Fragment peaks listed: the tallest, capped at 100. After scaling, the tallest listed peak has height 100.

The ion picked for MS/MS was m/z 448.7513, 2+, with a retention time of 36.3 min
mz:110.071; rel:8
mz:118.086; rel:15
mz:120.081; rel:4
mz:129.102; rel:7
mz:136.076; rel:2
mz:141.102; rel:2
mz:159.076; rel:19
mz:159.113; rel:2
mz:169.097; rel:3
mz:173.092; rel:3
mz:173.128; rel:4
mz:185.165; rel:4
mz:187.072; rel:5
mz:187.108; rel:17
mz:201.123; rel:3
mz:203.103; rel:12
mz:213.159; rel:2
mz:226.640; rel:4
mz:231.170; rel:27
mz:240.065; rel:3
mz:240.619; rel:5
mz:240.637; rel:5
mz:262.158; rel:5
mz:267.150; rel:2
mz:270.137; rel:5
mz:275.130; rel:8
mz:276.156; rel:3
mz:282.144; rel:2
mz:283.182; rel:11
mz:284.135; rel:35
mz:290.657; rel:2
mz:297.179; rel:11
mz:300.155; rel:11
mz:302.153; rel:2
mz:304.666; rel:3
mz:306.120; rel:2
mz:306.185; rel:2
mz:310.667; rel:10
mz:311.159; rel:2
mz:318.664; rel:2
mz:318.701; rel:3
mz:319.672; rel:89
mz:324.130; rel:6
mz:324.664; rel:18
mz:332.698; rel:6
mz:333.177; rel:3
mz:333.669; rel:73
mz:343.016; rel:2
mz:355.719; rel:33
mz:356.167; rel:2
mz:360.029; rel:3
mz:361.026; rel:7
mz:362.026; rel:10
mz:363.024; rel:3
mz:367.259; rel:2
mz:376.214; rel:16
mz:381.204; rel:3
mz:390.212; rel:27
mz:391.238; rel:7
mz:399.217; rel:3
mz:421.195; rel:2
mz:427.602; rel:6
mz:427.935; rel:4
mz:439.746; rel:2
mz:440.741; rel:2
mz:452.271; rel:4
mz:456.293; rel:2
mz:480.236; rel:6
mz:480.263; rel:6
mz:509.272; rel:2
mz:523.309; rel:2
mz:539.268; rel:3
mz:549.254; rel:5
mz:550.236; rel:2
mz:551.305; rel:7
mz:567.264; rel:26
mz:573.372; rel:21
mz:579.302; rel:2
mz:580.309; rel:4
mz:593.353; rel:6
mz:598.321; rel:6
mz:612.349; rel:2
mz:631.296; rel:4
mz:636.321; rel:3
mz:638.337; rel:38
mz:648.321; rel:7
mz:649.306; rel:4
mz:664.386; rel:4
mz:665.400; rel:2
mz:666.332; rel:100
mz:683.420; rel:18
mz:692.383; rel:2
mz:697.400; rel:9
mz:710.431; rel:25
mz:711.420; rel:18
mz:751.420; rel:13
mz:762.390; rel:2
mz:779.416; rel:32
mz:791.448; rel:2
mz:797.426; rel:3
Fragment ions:
110.071	imm(H)
118.086	y1
159.076	a2
159.113	internal SV-CO
169.097	internal SV-H2O
187.072	b2
187.108	internal SV
213.159	y2-H2O
231.170	y2
240.619	b4++
275.130	b5-H2O++
284.135	b5++
306.120	b3-H2O
324.130	b3
324.664	b6-H2O++
333.669	b6++
355.719	y6++
381.204	b7-H2O++
390.212	b7++
391.238	y7++
439.746	p-H2O++
456.293	internal RSVL
480.236	b4
539.268	a5
549.254	b5-H2O
550.236	b5-NH3
567.264	b5
573.372	y5
638.337	a6
648.321	b6-H2O
649.306	b6-NH3
666.332	b6
710.431	y6
751.420	a7
762.390	b7-NH3
779.416	b7
Leading candidate: DAHRSVLV (99%)
Mods: none; Formula: C38H65N13O12; Precursor mass error: +0.5 ppm; Matched intensity: 61%; Bonds covered: 7 of 7; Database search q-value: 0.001; Protein match: Nuclear factor of activated T-cells, cytoplasmic 2 (NFATC2, Q13469); Protein positions: 779-786; Precursor neutral mass: 895.488 Da

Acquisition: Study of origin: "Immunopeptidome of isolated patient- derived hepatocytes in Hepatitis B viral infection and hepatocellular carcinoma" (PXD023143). The sample was prepared from Homo sapiens. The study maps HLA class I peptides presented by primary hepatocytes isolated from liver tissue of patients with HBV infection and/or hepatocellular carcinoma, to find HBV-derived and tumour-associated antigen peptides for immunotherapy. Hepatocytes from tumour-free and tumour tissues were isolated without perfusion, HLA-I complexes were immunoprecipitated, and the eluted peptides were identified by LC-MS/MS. Keep in mind that nobody digested this sample with a protease before measuring it. Note that the data were acquired on Orbitrap Fusion Lumos with HCD fragmentation.